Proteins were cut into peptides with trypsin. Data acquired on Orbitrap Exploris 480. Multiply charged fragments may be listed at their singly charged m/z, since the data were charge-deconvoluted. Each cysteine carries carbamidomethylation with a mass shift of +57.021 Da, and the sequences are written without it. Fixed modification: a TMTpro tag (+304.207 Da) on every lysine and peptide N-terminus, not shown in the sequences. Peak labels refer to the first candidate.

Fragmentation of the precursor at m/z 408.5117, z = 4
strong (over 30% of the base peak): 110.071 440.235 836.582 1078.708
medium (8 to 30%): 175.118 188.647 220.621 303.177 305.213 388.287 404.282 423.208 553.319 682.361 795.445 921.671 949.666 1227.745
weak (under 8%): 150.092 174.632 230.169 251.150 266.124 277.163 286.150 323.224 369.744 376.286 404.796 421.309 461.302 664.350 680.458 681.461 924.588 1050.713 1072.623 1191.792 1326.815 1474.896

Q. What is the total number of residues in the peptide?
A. Peptide length = 8 residues.

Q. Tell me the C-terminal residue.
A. Arginine (R)

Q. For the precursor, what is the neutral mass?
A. M = (m/z − 1.00728) × 4 = 1630.018 Da.

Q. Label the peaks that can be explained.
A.
m/z 175.118: y1+ +R
m/z 303.177: y2+ +Q
m/z 440.235: y3+ +H
m/z 220.621: y3++
m/z 553.319: y4+ +I
m/z 277.163: y4++
m/z 682.361: y5+ +E
m/z 795.445: y6+ +I
m/z 1227.745: y7+ +K
m/z 404.282: b1+ +V
m/z 836.582: b2+ +K
m/z 949.666: b3+ +I
m/z 1078.708: b4+ +E
m/z 1191.792: b5+ +I
m/z 286.150: y2-NH3+
m/z 423.208: y3-NH3+
m/z 664.350: y5-H2O+
m/z 376.286: a1+
m/z 921.671: a3+
m/z 1050.713: a4+
m/z 251.150: internal-IH
m/z 266.124: internal-HQ
m/z 110.071: immonium H
m/z 305.213: cleaved tag

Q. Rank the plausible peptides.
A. VKIEIHQR
Confidence in the match: 99%

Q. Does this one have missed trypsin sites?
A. 1 missed: after K2.

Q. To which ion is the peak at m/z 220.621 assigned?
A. m/z 220.621 is labelled y3++, which refers to the last 3 residues (HQR), charge 2+.

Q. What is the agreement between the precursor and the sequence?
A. That is an error of +0.1 ppm, since the calculated m/z is 408.5117.

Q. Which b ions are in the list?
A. b1, b2, b3, b4 and b5.